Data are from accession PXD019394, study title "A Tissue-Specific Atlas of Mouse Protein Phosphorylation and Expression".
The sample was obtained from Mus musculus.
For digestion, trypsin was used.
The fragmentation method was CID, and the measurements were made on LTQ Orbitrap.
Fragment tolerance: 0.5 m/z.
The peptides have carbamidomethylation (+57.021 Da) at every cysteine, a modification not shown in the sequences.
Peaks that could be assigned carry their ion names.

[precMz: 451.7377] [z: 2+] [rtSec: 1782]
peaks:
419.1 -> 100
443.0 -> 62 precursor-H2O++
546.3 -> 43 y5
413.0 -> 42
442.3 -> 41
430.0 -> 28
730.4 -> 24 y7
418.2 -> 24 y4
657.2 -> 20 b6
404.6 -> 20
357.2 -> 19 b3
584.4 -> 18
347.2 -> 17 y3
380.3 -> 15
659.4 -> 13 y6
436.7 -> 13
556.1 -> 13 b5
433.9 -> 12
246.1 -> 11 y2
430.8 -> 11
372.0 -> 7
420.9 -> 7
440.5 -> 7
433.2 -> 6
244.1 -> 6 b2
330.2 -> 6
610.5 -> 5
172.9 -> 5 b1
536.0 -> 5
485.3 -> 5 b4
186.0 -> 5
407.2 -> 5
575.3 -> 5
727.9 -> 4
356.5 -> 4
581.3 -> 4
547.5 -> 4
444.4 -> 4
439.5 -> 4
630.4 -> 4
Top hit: [+43.0058]-EAIQATAR [90%]
Modifications: carbamylation on the N-terminus; Elemental formula: C36H63N13O14; Precursor error: -1.0 ppm; Observed mass: 901.461 Da; Residues whose order the peaks leave open: A7-R8